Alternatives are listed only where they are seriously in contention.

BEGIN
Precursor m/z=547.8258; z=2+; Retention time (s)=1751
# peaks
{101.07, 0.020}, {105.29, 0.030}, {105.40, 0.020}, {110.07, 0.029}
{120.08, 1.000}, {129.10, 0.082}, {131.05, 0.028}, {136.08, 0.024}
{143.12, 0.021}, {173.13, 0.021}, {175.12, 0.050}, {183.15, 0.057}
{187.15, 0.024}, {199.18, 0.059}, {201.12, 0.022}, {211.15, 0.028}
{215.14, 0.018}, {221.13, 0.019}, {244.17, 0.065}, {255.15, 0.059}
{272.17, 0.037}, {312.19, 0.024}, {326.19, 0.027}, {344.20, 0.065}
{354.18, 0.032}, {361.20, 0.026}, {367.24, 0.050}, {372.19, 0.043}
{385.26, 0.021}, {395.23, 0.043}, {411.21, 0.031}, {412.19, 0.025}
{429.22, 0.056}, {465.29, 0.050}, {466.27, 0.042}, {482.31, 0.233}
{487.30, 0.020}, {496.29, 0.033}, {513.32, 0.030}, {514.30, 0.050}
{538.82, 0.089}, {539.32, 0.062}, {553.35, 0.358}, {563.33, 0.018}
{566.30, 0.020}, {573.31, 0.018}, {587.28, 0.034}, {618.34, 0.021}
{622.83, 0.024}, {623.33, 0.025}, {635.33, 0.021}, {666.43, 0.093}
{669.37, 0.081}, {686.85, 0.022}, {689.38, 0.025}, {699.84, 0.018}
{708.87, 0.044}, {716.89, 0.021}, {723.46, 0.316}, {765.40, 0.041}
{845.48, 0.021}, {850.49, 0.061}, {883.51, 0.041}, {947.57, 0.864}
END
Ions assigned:
y1 175.12
y2 272.17
y3 385.26
y4 482.31
y5 553.35
y6 666.43
y7 723.46
y9 947.57
b3 372.19
b4 429.22
y2-17 255.15
y4-17 465.29
b3-18 354.18
b4-18 411.21
b4-17 412.19
a3 344.20
precursor-18^2 538.82
precursor-17^2 539.32
PL-28 internal 183.15
PL internal 211.15
Q(-nh3)IGI internal 395.23
Imm-F 120.08
Match: FQ(-nh3)IGIAPLPR
Chance of being right: 0.70
Measured neutral mass: 1093.637 Da

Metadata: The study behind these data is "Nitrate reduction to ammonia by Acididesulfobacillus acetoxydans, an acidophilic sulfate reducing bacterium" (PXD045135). Organism of origin: Acididesulfobacillus acetoxydans. Sample details: strain: DSM 29876; material: cells; medium: anoxic basal medium with glycerol and yeast extract; time: mid-exponential phase; treatment: nitrate as electron acceptor (20 mM nitrate). enzyme=trypsin. Instrument = Orbitrap Exploris 480; fragmentation = HCD.